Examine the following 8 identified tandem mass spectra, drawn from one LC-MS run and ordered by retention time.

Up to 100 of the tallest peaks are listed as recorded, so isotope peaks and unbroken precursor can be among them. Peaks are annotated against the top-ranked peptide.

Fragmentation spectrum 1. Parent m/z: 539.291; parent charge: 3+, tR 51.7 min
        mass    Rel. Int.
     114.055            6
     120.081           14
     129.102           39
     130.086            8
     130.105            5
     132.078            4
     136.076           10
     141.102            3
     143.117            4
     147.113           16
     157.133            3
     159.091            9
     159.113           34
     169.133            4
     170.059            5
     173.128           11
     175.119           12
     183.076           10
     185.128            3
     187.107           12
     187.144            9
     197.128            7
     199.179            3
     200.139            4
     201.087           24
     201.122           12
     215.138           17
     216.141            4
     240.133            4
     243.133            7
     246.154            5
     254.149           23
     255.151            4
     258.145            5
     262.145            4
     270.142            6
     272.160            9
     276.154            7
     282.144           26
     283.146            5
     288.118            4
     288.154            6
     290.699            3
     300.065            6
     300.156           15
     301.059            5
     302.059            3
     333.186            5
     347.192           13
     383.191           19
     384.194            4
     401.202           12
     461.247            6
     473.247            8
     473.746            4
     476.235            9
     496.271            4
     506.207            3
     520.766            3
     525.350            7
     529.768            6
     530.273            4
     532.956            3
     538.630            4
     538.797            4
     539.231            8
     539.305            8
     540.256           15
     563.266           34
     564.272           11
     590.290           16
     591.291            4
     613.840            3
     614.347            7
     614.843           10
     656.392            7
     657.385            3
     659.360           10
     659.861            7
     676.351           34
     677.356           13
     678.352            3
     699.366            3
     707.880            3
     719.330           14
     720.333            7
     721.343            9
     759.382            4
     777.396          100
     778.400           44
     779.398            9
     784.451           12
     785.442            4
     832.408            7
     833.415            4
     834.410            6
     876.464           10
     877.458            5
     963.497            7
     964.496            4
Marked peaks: y1 175.119, y3 333.186, y4 461.247, y5 590.290, y6 719.330, y7 832.408, b2 185.128, b5 525.350, b6 656.392, b7 784.451, a2 157.133, y5 13C 591.291, y6 13C 720.333, y7 13C 833.415
ID: ALRLAMQLEEQASR, probable

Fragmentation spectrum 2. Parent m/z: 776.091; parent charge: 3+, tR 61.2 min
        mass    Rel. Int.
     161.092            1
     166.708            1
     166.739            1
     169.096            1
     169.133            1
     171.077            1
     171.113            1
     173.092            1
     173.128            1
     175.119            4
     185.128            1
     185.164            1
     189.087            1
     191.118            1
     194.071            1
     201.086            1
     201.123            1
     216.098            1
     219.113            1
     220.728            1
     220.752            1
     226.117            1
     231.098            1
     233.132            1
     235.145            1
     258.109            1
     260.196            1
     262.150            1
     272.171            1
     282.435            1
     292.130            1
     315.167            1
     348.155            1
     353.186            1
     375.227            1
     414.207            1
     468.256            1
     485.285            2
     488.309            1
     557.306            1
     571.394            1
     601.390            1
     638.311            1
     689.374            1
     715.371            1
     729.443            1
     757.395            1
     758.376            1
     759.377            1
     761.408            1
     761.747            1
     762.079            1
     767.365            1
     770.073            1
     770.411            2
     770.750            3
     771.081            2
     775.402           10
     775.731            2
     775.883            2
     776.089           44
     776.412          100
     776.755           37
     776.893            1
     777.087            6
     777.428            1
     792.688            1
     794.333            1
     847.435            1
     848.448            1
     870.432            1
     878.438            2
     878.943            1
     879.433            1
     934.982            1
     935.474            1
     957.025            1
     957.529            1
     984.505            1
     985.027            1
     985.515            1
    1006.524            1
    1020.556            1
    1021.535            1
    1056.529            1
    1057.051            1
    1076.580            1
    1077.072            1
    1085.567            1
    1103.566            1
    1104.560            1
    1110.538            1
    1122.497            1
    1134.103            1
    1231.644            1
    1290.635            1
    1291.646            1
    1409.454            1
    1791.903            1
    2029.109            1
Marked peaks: y1 175.119, y5 571.394, y17²⁺ 957.025, y18²⁺ 1021.535, y20²⁺ 1085.567, b4 414.207, b16²⁺ 878.438, b17²⁺ 934.982, b18²⁺ 984.505, b20²⁺ 1076.580, p-H2O³⁺ 770.073, p-NH3³⁺ 770.411, p³⁺ 776.089, int. AGE 258.109, p-NH3³⁺ 13C 770.750, p-NH3³⁺ 13C2 771.081, b16²⁺ 13C 878.943, y17²⁺ 13C 957.529, b20²⁺ 13C 1077.072
ID: RAGEPLGVTFRVENNDLVIAR, probable

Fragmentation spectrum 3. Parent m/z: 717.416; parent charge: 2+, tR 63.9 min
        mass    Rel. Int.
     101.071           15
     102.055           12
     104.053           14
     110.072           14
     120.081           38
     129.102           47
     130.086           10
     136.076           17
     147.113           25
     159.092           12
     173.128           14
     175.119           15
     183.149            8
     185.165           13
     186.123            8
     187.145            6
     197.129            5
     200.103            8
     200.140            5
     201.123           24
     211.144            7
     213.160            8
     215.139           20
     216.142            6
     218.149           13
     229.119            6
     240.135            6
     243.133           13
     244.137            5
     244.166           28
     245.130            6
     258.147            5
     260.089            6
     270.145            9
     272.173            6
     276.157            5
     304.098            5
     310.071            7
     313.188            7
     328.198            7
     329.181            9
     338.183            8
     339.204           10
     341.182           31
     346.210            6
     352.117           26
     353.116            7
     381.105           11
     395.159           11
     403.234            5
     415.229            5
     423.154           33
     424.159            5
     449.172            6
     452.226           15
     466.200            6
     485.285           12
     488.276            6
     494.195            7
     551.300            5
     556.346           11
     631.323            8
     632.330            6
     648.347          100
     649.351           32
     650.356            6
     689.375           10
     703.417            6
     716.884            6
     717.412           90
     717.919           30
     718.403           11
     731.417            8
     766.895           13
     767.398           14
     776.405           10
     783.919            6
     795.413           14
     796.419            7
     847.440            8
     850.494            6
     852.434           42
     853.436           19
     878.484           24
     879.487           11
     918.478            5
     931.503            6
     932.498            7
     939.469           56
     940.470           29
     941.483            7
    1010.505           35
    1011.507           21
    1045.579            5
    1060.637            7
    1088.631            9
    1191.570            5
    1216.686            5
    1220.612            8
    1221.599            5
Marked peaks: y1 147.113, y2 218.149, y3 346.210, y5 556.346, y6 703.417, b7 731.417, b8 878.484, b9²⁺ 488.276, b10 1088.631, b11 1216.686, y1-H2O 129.102, y1-NH3 130.086, y2-H2O 200.140, y2-NH3 201.123, y3-H2O 328.198, y3-NH3 329.181, a8 850.494, a10 1060.637, imm Q 101.071, imm F 120.081, b8 13C 879.487
ID: GRGVTFLFPIQAK, confident

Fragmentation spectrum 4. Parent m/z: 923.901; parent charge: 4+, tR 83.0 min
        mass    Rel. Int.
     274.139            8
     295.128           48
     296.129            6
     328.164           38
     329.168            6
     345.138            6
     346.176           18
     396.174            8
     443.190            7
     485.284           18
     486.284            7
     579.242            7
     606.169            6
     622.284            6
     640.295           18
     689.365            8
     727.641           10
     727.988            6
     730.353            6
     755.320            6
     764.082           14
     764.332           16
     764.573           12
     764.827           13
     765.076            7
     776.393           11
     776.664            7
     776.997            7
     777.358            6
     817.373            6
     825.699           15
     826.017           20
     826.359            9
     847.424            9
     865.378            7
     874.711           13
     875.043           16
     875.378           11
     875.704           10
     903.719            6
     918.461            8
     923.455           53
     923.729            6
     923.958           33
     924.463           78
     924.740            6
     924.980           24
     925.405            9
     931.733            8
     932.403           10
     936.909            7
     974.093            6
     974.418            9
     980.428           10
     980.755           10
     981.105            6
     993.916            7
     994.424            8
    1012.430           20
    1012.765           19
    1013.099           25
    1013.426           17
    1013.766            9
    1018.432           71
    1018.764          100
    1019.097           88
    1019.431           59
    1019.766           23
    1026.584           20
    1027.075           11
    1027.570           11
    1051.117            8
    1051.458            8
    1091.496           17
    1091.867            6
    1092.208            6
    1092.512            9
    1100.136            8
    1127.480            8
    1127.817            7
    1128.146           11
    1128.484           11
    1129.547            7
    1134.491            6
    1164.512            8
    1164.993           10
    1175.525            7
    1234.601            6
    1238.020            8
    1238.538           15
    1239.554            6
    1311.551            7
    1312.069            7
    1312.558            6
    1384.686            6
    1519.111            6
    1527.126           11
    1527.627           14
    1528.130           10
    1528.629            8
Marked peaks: y2 295.128, y3 396.174, y5 640.295, y6 755.320, b6 730.353, b7 817.373, b10 1175.525, b17²⁺ 993.916, b19³⁺ 727.641, b20²⁺ 1164.512, b20³⁺ 776.664, b21²⁺ 1238.020, b21³⁺ 825.699, b22²⁺ 1311.551, b22³⁺ 874.711, b23³⁺ 903.719, b26²⁺ 1527.126, b26³⁺ 1018.432, y5-H2O 622.284, y7-H2O 865.378, int. PFT-H2O 328.164, int. TQD 345.138, int. PFT 346.176, y2 13C 296.129, int. PFT-H2O 13C 329.168, b20³⁺ 13C 776.997, b22³⁺ 13C 875.043, b22³⁺ 13C2 875.378, b17²⁺ 13C 994.424, b26³⁺ 13C 1018.764, b26³⁺ 13C2 1019.097, b26³⁺ 13C3 1019.431, b26²⁺ 13C 1527.627, b26²⁺ 13C2 1528.130, b26²⁺ 13C3 1528.629
ID: ERFPAESDKDALEDHMDGHFFFSTQDPFTFE, confident

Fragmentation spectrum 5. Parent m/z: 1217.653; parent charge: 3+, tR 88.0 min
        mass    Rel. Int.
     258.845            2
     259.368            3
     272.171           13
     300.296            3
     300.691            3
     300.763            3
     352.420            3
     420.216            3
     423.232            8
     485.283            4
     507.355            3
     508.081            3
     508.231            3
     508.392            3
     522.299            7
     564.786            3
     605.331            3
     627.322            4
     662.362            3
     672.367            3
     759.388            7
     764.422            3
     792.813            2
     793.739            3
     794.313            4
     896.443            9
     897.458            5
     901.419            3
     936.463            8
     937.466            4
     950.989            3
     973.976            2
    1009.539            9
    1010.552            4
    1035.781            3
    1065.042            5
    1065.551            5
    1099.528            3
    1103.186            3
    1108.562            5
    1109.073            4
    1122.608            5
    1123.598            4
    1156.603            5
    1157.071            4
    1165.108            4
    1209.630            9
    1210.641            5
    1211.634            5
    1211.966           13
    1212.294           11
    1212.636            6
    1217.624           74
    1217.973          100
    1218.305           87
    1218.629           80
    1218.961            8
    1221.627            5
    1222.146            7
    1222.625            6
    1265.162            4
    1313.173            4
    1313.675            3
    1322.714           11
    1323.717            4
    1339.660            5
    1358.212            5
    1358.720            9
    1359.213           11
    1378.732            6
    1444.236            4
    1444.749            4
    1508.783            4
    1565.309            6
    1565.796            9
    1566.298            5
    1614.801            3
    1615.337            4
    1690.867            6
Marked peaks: y2 272.171, y6 672.367, y7 759.388, y8 896.443, y9 1009.539, y10 1122.608, y11 1209.630, y11²⁺ 605.331, y12 1322.714, y25²⁺ 1358.212, y27²⁺ 1444.236, y28²⁺ 1508.783, y29²⁺ 1565.309, b4 423.232, b5 522.299, b7 764.422, b9 936.463, b20²⁺ 1065.042, b21²⁺ 1108.562, b22²⁺ 1165.108, b23²⁺ 1221.627, b24²⁺ 1265.162, b22-NH3²⁺ 1156.603, b25-NH3²⁺ 1313.173, p-NH3³⁺ 1211.966, b9 13C 937.466, b20²⁺ 13C 1065.551, y11 13C 1210.641, y11 13C2 1211.634, p-NH3³⁺ 13C 1212.294, p-NH3³⁺ 13C2 1212.636, b25-NH3²⁺ 13C 1313.675, y12 13C 1323.717, y25²⁺ 13C 1358.720, y25²⁺ 13C2 1359.213, y27²⁺ 13C 1444.749
ID: VSVHVIEGDHRTLLEGSGLESIISIIHSSLAEPR, probable

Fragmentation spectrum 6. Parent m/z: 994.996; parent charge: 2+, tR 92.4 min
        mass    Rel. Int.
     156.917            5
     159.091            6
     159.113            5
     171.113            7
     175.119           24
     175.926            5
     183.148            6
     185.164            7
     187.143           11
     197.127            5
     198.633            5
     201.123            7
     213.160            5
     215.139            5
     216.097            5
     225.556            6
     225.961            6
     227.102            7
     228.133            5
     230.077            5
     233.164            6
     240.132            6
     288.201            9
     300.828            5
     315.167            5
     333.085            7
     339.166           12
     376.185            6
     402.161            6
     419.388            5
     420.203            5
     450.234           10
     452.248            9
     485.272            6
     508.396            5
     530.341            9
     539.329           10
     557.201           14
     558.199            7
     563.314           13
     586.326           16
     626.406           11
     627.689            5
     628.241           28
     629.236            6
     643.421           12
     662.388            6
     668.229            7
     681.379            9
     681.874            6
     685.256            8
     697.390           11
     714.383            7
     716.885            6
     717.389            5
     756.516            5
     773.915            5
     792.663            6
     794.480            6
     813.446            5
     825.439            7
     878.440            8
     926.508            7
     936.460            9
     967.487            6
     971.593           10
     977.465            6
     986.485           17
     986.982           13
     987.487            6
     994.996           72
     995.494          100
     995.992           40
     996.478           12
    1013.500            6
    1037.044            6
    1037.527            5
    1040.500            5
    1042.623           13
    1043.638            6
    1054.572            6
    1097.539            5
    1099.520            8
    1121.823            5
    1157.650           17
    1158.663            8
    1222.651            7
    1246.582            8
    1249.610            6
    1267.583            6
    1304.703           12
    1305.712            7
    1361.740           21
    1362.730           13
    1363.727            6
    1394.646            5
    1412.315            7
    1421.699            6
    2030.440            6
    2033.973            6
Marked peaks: y1 175.119, y2 288.201, y4 530.341, y5 643.421, y6 756.516, y8 971.593, y9 1042.623, y10 1157.650, y11 1304.703, y12 1361.740, y12²⁺ 681.379, y13²⁺ 716.885, y14²⁺ 773.915, b5 557.201, b6 628.241, b7 685.256, y5-NH3 626.406, b7-NH3 668.229, a2 197.127, p-NH3²⁺ 986.485, p²⁺ 994.996, int. CDN 333.085, int. DATN 402.161, b5 13C 558.199, y13²⁺ 13C 717.389, p-NH3²⁺ 13C 986.982, p-NH3²⁺ 13C2 987.487, p²⁺ 13C 995.494, p²⁺ 13C2 995.992, y10 13C 1158.663, y11 13C 1305.712
ID: [Gln->pyro-Glu]-QLCDNAGFDATNILNKLR, confident

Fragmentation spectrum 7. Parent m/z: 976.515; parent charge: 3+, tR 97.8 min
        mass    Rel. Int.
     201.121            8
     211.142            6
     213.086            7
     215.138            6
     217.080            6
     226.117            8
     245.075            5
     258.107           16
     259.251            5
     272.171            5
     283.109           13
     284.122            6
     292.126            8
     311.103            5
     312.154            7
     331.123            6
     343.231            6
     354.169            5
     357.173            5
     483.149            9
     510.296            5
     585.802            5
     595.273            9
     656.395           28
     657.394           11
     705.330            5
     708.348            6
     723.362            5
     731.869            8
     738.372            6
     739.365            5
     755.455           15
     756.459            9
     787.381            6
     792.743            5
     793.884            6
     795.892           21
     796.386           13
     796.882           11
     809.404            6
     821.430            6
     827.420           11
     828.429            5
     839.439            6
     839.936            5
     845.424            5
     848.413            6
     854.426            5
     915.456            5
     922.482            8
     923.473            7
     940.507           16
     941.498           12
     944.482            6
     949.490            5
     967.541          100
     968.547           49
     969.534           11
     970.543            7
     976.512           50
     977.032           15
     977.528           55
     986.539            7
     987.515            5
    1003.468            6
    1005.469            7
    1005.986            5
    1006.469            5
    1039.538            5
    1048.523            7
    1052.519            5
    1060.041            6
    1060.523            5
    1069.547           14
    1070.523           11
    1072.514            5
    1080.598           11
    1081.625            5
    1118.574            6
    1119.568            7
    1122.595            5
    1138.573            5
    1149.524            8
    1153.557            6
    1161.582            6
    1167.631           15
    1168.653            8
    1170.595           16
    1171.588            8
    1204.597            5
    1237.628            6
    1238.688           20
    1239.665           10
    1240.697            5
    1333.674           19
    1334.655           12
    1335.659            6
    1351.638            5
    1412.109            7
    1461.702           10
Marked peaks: y6 656.395, y7 755.455, y9 967.541, y11 1167.631, y12 1238.688, b3 331.123, b8 827.420, b9 940.507, b10 1069.547, b11 1170.595, b11²⁺ 585.802, b12 1333.674, b13 1461.702, b14²⁺ 795.892, b15²⁺ 845.424, b25²⁺ 1334.655, y23-H2O²⁺ 1240.697, b7-H2O 738.372, b7-NH3 739.365, b8-H2O 809.404, b9-NH3 923.473, b10-NH3 1052.519, b11-NH3 1153.557, b14-NH3²⁺ 787.381, b17-H2O²⁺ 915.456, p³⁺ 976.512, int. PAD 284.122, int. PDV 312.154, int. QEV 357.173, y6 13C 657.394, y7 13C 756.459, b8 13C 828.429, y9 13C 968.547, b11 13C 1171.588
ID: SNEVLRGAIETYQEVASLPDVPADLLK, probable

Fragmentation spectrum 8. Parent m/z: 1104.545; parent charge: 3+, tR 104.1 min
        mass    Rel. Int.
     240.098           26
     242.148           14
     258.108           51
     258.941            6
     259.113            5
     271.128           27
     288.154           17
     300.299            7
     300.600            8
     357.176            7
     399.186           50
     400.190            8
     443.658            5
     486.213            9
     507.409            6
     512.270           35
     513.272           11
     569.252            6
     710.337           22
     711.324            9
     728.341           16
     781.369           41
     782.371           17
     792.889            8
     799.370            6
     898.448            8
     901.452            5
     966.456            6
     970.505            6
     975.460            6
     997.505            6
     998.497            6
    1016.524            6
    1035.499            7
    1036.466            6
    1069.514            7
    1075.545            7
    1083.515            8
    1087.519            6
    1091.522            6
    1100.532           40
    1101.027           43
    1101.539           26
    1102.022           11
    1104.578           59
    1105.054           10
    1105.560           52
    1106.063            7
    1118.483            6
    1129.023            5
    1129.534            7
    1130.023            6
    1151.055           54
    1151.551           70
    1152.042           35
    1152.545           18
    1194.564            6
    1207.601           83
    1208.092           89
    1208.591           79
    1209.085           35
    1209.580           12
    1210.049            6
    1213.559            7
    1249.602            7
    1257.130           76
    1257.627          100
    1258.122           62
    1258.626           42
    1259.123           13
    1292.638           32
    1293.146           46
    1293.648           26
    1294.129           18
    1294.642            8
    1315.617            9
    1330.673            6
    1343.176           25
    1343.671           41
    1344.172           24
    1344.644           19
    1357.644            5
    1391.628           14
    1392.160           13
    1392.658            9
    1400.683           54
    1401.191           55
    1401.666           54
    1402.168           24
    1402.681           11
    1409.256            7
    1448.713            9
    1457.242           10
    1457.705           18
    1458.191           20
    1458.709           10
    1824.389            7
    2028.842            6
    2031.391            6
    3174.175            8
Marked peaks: y19²⁺ 1100.532, y20²⁺ 1151.055, y21²⁺ 1207.601, y22²⁺ 1257.130, y23²⁺ 1292.638, y24²⁺ 1343.176, y25²⁺ 1400.683, y26²⁺ 1457.242, b2 271.128, b3 399.186, b4 512.270, b6 728.341, b7 799.370, b8 898.448, y19-H2O²⁺ 1091.522, y25-NH3²⁺ 1392.160, y26-NH3²⁺ 1448.713, b6-H2O 710.337, b6-NH3 711.324, b7-H2O 781.369, int. EQ-H2O 240.098, int. QL 242.148, int. EQ 258.108, int. QLD 357.176, int. EQ 13C 259.113, b3 13C 400.190, b4 13C 513.272, b7-H2O 13C 782.371, y19²⁺ 13C 1101.027, y20²⁺ 13C 1151.551, y21²⁺ 13C 1208.092, y21²⁺ 13C2 1208.591, y21²⁺ 13C3 1209.085, y22²⁺ 13C 1257.627, y22²⁺ 13C2 1258.122, y22²⁺ 13C3 1258.626, y23²⁺ 13C 1293.146, y23²⁺ 13C2 1293.648, y24²⁺ 13C 1343.671, y24²⁺ 13C2 1344.172, y25-NH3²⁺ 13C 1392.658, y25²⁺ 13C 1401.191
ID: [Acetyl]-VEQLDTAVITPAMLEEEEQLEAAGLERER, probable

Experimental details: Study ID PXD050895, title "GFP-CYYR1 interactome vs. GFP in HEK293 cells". Origin (species): Homo sapiens. The sample: strain: HEK293; material: cell lysate; extract: GFP-Trap affinity pull-down. The digest was prepared with trypsin. Spectra were recorded on Q Exactive HF-X using HCD fragmentation.